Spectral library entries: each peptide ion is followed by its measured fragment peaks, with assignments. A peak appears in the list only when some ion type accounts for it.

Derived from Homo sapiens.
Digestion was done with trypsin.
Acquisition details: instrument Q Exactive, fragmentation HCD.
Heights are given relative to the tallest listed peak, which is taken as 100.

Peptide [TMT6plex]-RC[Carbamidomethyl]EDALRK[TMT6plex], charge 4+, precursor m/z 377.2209
133.043 : 2 "C(cam) immonium"
193.639 : 8 "b1++"
230.170 : 100 "tag ion"
258.179 : 3 "y2-NH3++"
266.692 : 3 "y2++"
338.176 : 8 "b3++"
358.752 : 36 "y4++"
395.690 : 67 "b4++"
416.266 : 15 "y5++"
431.208 : 11 "b5++"
471.781 : 10 "y6-H2O++"
480.788 : 3 "y6++"
487.752 : 4 "b6++"
515.351 : 9 "y2-NH3+"
529.276 : 9 "b2-NH3+"
560.802 : 7 "y7++"
658.319 : 3 "b3-NH3+"
Posterior probability: 99%

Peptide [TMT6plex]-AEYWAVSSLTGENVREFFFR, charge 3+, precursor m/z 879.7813
120.081 : 25 "F immonium"
136.076 : 19 "Y immonium"
158.093 : 11 "y1-NH3+"
159.092 : 44 "W immonium"
175.119 : 72 "y1+"
230.170 : 99 "tag ion"
258.124 : 14 "int. WA"
273.213 : 26 "a1+"
301.208 : 40 "b1+"
305.161 : 13 "y2-NH3+"
322.188 : 12 "y2+"
350.150 : 10 "int. YW"
402.256 : 23 "a2+"
430.251 : 85 "b2+"
557.793 : 11 "y8++"
558.294 : 15 "y8++ M+1"
565.320 : 27 "a3+"
593.314 : 72 "b3+"
616.326 : 29 "y4+"
745.368 : 16 "y5+"
751.398 : 13 "a4+"
779.393 : 73 "b4+"
850.431 : 100 "b5+"
874.113 : 24 "p-NH3+++"
884.439 : 10 "y6-NH3+"
885.446 : 12 "y15-H2O++"
929.975 : 17 "y16++"
930.478 : 27 "y16++ M+1"
949.498 : 27 "b6+"
1023.017 : 14 "y17++"
1097.550 : 15 "y8-NH3+"
1104.549 : 11 "y18++"
1105.050 : 23 "y18++ M+1"
1105.551 : 35 "b8-H2O+"
1226.598 : 11 "y9-NH3+"
1283.618 : 17 "y10-NH3+"
1384.661 : 20 "y11-NH3+"
1385.666 : 22 "y11-NH3+ M+1"
1671.814 : 13 "y14-NH3+"
1672.819 : 17 "y14-NH3+ M+1"
1770.890 : 10 "y15-NH3+"
Posterior probability: 99%

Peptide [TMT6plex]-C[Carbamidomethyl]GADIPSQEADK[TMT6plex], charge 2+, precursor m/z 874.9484
230.170 : 37 "tag ion"
362.205 : 9 "a1+"
376.276 : 43 "y1+"
390.201 : 12 "b1+"
447.221 : 3 "b2+"
490.265 : 5 "a3+"
491.302 : 9 "y2+"
562.339 : 11 "y3+"
633.286 : 100 "b4+"
746.371 : 27 "b5+"
1003.525 : 44 "y7+"
1116.607 : 4 "y8+"
Posterior probability: 99%

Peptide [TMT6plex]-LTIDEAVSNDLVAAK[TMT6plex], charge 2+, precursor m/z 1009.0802
187.144 : 9 "int. TI-CO"
215.139 : 4 "int. TI"
230.170 : 100 "tag ion"
315.259 : 18 "a1+"
317.109 : 10 "int. SND"
343.254 : 34 "b1+"
376.276 : 46 "y1+"
426.292 : 3 "b2-H2O+"
444.302 : 38 "b2+"
447.313 : 35 "y2+"
518.350 : 50 "y3+"
557.387 : 11 "b3+"
617.419 : 18 "y4+"
672.414 : 57 "b4+"
730.501 : 26 "y5+"
773.462 : 4 "a5+"
801.457 : 27 "b5+"
844.498 : 4 "a6+"
845.531 : 3 "y6+"
872.492 : 40 "b6+"
943.563 : 5 "a7+"
971.561 : 31 "b7+"
1000.085 : 3 "p-H2O++"
1046.604 : 21 "y8+"
1058.595 : 8 "b8+"
1145.668 : 11 "y9+"
1216.710 : 5 "y10+"
1287.663 : 28 "b10+"
1345.752 : 12 "y11+"
1400.754 : 9 "b11+"
1460.789 : 5 "y12+"
1499.807 : 8 "b12+"
1570.858 : 4 "b13+"
1674.924 : 4 "y14+"
Posterior probability: 99%

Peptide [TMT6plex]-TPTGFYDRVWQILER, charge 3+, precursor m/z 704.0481
120.081 : 31 "F immonium"
136.076 : 33 "Y immonium"
158.093 : 15 "y1-NH3+"
159.092 : 27 "W immonium"
171.113 : 7 "int. PT-CO"
175.119 : 100 "y1+"
199.108 : 10 "int. PT"
230.171 : 100 "tag ion"
238.119 : 7 "int. PTG-H2O"
256.129 : 8 "int. PTG"
287.136 : 11 "y2-NH3+"
303.224 : 43 "a1+"
304.162 : 9 "y2+"
315.146 : 8 "int. WQ"
331.219 : 58 "b1+"
400.221 : 12 "y3-NH3+"
417.246 : 20 "y3+"
529.320 : 10 "b3+"
530.331 : 15 "y4+"
541.811 : 8 "y8-NH3++"
542.314 : 9 "y8-NH3++ M+1"
550.323 : 48 "y8++"
584.305 : 15 "b8++"
586.341 : 31 "b4+"
641.364 : 7 "y5-NH3+"
658.390 : 18 "y5+"
689.375 : 11 "y10++"
726.879 : 15 "b10++"
733.411 : 37 "b5+"
790.909 : 34 "b11++"
844.469 : 47 "y6+"
847.452 : 8 "b12++"
847.949 : 10 "b12++ M+1"
881.948 : 7 "y14-NH3++"
890.465 : 38 "y14++"
890.965 : 53 "y14++ M+1"
903.990 : 7 "b13++"
943.535 : 26 "y7+"
968.505 : 10 "b14++"
1011.496 : 11 "b7+"
1082.611 : 10 "y8-NH3+"
1197.641 : 13 "y9-NH3+"
1360.697 : 8 "y10-NH3+"
1564.797 : 9 "y12-NH3+"
Posterior probability: 99%

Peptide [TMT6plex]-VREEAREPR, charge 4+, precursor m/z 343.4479
158.093 : 16 "y1-NH3+"
175.119 : 50 "y1+"
228.146 : 3 "int. AR"
230.170 : 41 "tag ion"
243.173 : 10 "b2++"
254.161 : 3 "y2-H2O+"
255.144 : 14 "y2-NH3+"
272.172 : 100 "y2+"
301.244 : 11 "a1+"
307.695 : 12 "b3++"
314.681 : 26 "y5++"
324.193 : 18 "b6+++"
329.238 : 13 "b1+"
357.188 : 8 "int. EAR"
367.206 : 3 "b7+++"
372.215 : 29 "b4++"
379.201 : 4 "y6++"
383.204 : 13 "y3-H2O+"
401.216 : 3 "y3+"
434.717 : 11 "y7-H2O++"
443.721 : 8 "y7++"
468.313 : 9 "b2-NH3+"
477.273 : 3 "b6-NH3++"
477.774 : 3 "b6-NH3++ M+1"
486.231 : 3 "int. REEA"
513.260 : 3 "y8-NH3++"
540.285 : 3 "y4-NH3+"
541.791 : 3 "b7-NH3++"
597.357 : 3 "b3-NH3+"
Posterior probability: 99%